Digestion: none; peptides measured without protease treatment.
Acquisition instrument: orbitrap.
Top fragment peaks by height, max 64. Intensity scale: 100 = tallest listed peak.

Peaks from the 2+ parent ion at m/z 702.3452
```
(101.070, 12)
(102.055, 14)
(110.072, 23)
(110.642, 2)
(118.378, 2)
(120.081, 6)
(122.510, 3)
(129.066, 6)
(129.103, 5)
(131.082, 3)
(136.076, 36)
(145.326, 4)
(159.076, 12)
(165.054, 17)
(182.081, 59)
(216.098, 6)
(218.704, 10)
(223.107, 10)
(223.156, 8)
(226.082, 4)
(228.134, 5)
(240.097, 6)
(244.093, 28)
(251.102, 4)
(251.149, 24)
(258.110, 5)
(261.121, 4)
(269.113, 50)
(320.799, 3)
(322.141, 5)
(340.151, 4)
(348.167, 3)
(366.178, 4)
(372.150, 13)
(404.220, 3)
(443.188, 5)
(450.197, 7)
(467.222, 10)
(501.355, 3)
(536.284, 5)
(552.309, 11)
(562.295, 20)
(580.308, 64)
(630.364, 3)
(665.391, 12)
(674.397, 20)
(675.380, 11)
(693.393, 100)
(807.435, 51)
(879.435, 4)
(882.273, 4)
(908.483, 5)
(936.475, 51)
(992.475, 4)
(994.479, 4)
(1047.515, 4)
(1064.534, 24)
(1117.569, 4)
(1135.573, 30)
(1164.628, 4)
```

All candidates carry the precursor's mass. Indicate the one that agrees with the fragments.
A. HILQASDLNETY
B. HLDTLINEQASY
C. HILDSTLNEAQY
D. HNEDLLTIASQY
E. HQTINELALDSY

B
Totals of matched b and y ions: 2 for A, 13 for B, 2 for C, 2 for D and 3 for E.

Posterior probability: 0.99
Assignments: y1 182.081; y2 269.113; y3 340.151; b2 251.149; b3 366.178; b4 467.222; b5 580.308; b6 693.393; b7 807.435; b7^2+ 404.220; b8 936.475; b9 1064.534; b10 1135.573; y2-H2O 251.102; y3-H2O 322.141; y4-H2O 450.197; b3-H2O 348.167; b5-H2O 562.295; b6-H2O 675.380; b9-NH3 1047.515; b10-H2O 1117.569; a2 223.156; a5 552.309; a8 908.483; int(AS-CO) 131.082; int(AS) 159.076; int(NE-CO) 216.098; int(NE-H2O) 226.082; int(IN) 228.134; int(EQ-H2O) 240.097; int(NE) 244.093; int(EQ) 258.110; int(NEQ) 372.150; int(NEQA) 443.188; imm Q 101.070; imm E 102.055; imm H 110.072; imm Y 136.076